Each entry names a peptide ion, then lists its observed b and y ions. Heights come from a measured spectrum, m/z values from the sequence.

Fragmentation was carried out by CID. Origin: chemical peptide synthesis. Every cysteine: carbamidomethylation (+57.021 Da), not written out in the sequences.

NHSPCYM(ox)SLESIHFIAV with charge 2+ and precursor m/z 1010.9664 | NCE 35
302.207; 1 "y3+"
339.141; 53 "b3+"
436.194; 1 "b4+"
449.276; 6 "y4+"
458.250; 4 "y8++"
497.181; 3 "b8++"
553.723; 5 "b9++"
586.335; 103 "y5+"
596.225; 4 "b5+"
618.245; 6 "b10++"
631.826; 2 "y11++"
661.761; 8 "b11++"
699.419; 14 "y6+"
713.358; 6 "y12++"
718.303; 5 "b12++"
759.288; 22 "b6+"
786.451; 148 "y7+"
786.832; 148 "b13++"
793.373; 5 "y13++"
841.899; 14 "y14++"
860.366; 473 "b14++"
885.415; 133 "y15++"
906.323; 68 "b7+"
915.493; 42 "y8+"
916.908; 1000 "b15++"
952.427; 707 "b16++"
953.945; 94 "y16++"
993.355; 291 "b8+"
1028.578; 5 "y9+"
1106.439; 29 "b9+"
1115.609; 36 "y10+"
1235.482; 88 "b10+"
1262.645; 15 "y11+"
1322.514; 23 "b11+"
1425.708; 15 "y12+"
1435.598; 133 "b12+"
1572.657; 28 "b13+"
1585.739; 7 "y13+"
1682.792; 203 "y14+"
1719.725; 2 "b14+"
1769.824; 100 "y15+"

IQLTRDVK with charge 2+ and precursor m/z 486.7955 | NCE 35
147.113; 230 "y1+"
242.150; 120 "b2+"
246.181; 481 "y2+"
259.158; 20 "y4++"
309.682; 10 "y5++"
355.234; 35 "b3+"
361.208; 14 "y3+"
366.224; 19 "y6++"
413.743; 64 "b7++"
430.253; 62 "y7++"
456.282; 251 "b4+"
517.309; 22 "y4+"
612.383; 7 "b5+"
618.357; 76 "y5+"
727.410; 1000 "b6+"
731.441; 205 "y6+"
826.478; 261 "b7+"
859.500; 19 "y7+"

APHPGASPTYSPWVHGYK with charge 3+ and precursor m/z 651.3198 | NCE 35
202.108; 1 "b4++"
266.137; 1 "b6++"
302.166; 18 "y5++"
306.156; 78 "b3+"
310.176; 14 "y2+"
358.180; 8 "b8++"
367.198; 70 "y3+"
395.206; 10 "y6++"
403.209; 6 "b4+"
408.704; 11 "b9++"
443.732; 364 "y7++"
460.230; 6 "b5+"
487.248; 200 "y8++"
490.235; 44 "b10++"
504.257; 72 "y4+"
531.267; 10 "b6+"
533.751; 90 "b11++"
568.780; 41 "y9++"
582.278; 29 "b12++"
603.325; 67 "y5+"
618.299; 28 "b7+"
619.304; 20 "y10++"
667.830; 47 "y11++"
675.317; 20 "b13++"
711.346; 28 "y12++"
715.352; 7 "b8+"
724.852; 27 "b14++"
746.865; 7 "y13++"
775.375; 230 "y14++"
789.404; 68 "y6+"
793.381; 96 "b15++"
816.400; 93 "b9+"
821.892; 16 "b16++"
823.902; 1000 "y15++"
886.457; 404 "y7+"
892.431; 94 "y16++"
903.423; 56 "b17++"
973.489; 125 "y8+"
979.463; 59 "b10+"
1066.495; 67 "b11+"
1136.552; 35 "y9+"
1163.548; 1 "b12+"
1237.600; 6 "y10+"
1334.653; 9 "y11+"
1349.627; 2 "b13+"
1421.685; 1 "y12+"
1448.696; 1 "b14+"
1549.743; 2 "y14+"

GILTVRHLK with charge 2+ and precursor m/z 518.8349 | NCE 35
147.113; 15 "y1+"
171.113; 94 "b2+"
260.197; 131 "y2+"
277.182; 12 "y4++"
284.197; 71 "b3+"
326.716; 3 "y5++"
377.240; 340 "y6++"
385.245; 87 "b4+"
389.240; 216 "b7++"
397.256; 121 "y3+"
433.782; 1000 "y7++"
445.782; 770 "b8++"
484.313; 14 "b5+"
490.324; 78 "y8++"
553.357; 224 "y4+"
640.414; 158 "b6+"
652.425; 270 "y5+"
753.473; 498 "y6+"
777.473; 440 "b7+"
866.557; 238 "y7+"
890.557; 502 "b8+"

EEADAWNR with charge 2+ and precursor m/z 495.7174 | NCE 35
175.119; 82 "y1+"
259.092; 59 "b2+"
289.162; 824 "y2+"
330.130; 22 "b3+"
331.156; 5 "y5++"
366.675; 179 "y6++"
431.196; 2 "y7++"
445.157; 21 "b4+"
475.241; 1000 "y3+"
516.194; 32 "b5+"
546.278; 521 "y4+"
661.305; 242 "y5+"
702.273; 19 "b6+"
732.342; 196 "y6+"
816.316; 6 "b7+"
861.385; 17 "y7+"

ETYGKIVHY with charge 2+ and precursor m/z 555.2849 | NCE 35
182.081; 59 "y1+"
231.098; 34 "b2+"
266.150; 2 "y4++"
290.142; 1 "b5++"
330.197; 51 "y5++"
346.684; 3 "b6++"
358.708; 60 "y6++"
394.161; 8 "b3+"
396.219; 4 "b7++"
418.208; 110 "y3+"
451.182; 226 "b4+"
464.748; 1000 "b8++"
490.764; 195 "y8++"
531.293; 213 "y4+"
579.277; 21 "b5+"
659.388; 73 "y5+"
692.361; 44 "b6+"
716.409; 261 "y6+"
791.430; 207 "b7+"
879.472; 193 "y7+"
928.489; 69 "b8+"
980.520; 5 "y8+"

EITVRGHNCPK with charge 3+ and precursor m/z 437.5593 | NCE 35
147.113; 7 "y1+"
243.134; 82 "b2+"
244.166; 20 "y2+"
300.179; 3 "b5++"
328.153; 19 "y5++"
344.182; 16 "b3+"
356.663; 158 "y6++"
397.219; 32 "b7++"
404.196; 30 "y3+"
434.714; 58 "y7++"
443.250; 12 "b4+"
454.241; 1 "b8++"
484.248; 124 "y8++"
518.239; 127 "y4+"
534.256; 13 "b9++"
534.772; 1000 "y9++"
582.783; 105 "b10++"
591.314; 37 "y10++"
599.351; 5 "b5+"
655.298; 11 "y5+"
656.373; 8 "b6+"
712.320; 22 "y6+"

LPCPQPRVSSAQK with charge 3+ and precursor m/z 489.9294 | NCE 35
147.113; 29 "y1+"
211.144; 69 "b2+"
217.124; 16 "y4++"
275.171; 16 "y2+"
310.174; 15 "y6++"
346.208; 7 "y3+"
371.175; 135 "b3+"
388.225; 22 "y7++"
425.224; 45 "b7++"
433.241; 41 "y4+"
436.751; 64 "y8++"
500.780; 16 "y9++"
518.274; 17 "b9++"
520.273; 14 "y5+"
549.307; 534 "y10++"
561.790; 23 "b10++"
596.286; 36 "b5+"
597.308; 63 "b11++"
619.341; 67 "y6+"
629.322; 1000 "y11++"
661.338; 159 "b12++"
677.848; 544 "y12++"
693.339; 13 "b6+"
775.442; 8 "y7+"
849.440; 2 "b7+"
872.495; 12 "y8+"
948.508; 1 "b8+"
1000.553; 1 "y9+"
1097.606; 4 "y10+"
1193.609; 2 "b11+"